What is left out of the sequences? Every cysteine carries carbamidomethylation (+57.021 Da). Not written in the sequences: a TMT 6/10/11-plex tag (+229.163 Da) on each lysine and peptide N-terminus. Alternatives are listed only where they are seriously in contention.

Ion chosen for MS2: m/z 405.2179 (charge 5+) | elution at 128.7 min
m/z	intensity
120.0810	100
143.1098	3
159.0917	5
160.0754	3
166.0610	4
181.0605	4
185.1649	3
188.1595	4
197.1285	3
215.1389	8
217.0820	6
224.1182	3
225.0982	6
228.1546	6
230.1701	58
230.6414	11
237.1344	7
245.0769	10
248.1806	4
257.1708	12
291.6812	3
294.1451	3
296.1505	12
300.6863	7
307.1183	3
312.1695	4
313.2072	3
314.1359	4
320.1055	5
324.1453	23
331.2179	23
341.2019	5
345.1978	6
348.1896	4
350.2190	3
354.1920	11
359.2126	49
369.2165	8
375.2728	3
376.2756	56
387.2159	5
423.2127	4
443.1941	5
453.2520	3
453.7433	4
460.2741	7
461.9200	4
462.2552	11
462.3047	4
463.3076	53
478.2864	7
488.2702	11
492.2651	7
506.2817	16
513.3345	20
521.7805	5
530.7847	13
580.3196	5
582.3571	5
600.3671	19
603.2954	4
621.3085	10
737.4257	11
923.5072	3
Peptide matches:
#1 EFDELVHWHSHK 99%
Mods: only the fixed ones; Formula: C88[13C]8H138N22[15N]2O24; Mass error: +0.3 ppm; Backbone bonds with an ion: 10 of 11; Protein's organism: Homo sapiens; Measured neutral mass: 2021.053 Da
Fragment matches: y1 at 376.2756 | y2 at 513.3345 | y2 2+ at 257.1708 | y3 at 600.3671 | y3 2+ at 300.6863 | y4 at 737.4257 | y4 2+ at 369.2165 | y5 at 923.5072 | y5 2+ at 462.2552 | y6 2+ at 530.7847 | y6 3+ at 354.1920 | y7 2+ at 580.3196 | y7 3+ at 387.2159 | b1 at 359.2126 | b2 at 506.2817 | b3 at 621.3085 | y3-H2O at 582.3571 | y3-H2O 2+ at 291.6812 | y5-H2O 2+ at 453.2520 | y5-NH3 2+ at 453.7433 | y6-H2O 2+ at 521.7805 | b2-H2O at 488.2702 | b3-H2O at 603.2954 | a1 at 331.2179 | a2 at 478.2864 | internal-DE-CO at 217.0820 | internal-HS at 225.0982 | internal-VH at 237.1344 | internal-DE at 245.0769 | internal-HW-CO at 296.1505 | internal-HW at 324.1453 | internal-LVH at 350.2190 | internal-VHW at 423.2127 | immonium F at 120.0810 | immonium W at 159.0917 | intact tag at 230.1701

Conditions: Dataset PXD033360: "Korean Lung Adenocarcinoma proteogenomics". Species: Homo sapiens. Digested with trypsin. The measurements used Q Exactive as the mass spectrometer and HCD for fragmentation.